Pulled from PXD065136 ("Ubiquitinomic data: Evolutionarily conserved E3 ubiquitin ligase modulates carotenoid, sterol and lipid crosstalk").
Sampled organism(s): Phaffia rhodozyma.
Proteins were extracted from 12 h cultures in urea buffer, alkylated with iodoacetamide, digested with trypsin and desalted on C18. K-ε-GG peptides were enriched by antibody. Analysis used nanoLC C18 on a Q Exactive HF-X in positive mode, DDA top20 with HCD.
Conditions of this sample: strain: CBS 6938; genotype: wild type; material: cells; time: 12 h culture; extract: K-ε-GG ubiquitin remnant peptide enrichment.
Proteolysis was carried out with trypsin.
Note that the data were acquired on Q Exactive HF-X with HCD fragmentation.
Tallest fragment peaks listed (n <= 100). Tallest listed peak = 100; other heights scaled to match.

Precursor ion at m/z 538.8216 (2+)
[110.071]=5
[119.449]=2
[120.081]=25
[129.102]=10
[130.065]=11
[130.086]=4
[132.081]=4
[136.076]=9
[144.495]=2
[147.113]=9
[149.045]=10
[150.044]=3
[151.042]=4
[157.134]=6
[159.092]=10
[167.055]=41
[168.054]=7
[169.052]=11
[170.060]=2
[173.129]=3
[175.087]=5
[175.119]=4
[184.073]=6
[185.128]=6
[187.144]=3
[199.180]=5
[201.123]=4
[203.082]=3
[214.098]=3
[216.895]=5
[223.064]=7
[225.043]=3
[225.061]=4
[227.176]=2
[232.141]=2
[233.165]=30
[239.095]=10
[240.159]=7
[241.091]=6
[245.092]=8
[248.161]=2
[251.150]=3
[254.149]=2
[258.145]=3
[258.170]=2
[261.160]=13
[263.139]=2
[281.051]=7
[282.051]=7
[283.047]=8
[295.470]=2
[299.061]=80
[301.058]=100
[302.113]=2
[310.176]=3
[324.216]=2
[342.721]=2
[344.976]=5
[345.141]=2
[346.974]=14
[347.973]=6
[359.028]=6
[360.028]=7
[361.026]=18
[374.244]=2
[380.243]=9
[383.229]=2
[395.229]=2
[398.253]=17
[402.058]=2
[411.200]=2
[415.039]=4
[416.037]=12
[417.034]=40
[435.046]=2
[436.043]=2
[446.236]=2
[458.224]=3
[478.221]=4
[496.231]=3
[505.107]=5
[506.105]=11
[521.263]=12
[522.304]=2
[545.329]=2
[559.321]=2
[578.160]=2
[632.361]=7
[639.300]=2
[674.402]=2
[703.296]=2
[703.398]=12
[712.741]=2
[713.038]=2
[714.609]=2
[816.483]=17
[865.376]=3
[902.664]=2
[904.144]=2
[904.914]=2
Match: FIIASGELVK
Estimated probability: 99%
Chemical formula: C51H85N11O14; Theoretical neutral mass: 1075.6277 Da; Precursor error: +0.8 ppm; Explained intensity: 16%; Bond coverage: 5 of 9; Protein match: Rab GDP dissociation inhibitor (A0A0F7SEH3); Position in protein: 79-88; Taxon: Phaffia rhodozyma
Annotated peaks:
- a2, 233.165
- immonium F, 120.081
- y8, 816.483
- b2, 261.160
- y7, 703.398
- y1-H2O, 129.102
- y1, 147.113
- y6, 632.361
- y1-NH3, 130.086
- b3, 374.244
- y5, 545.329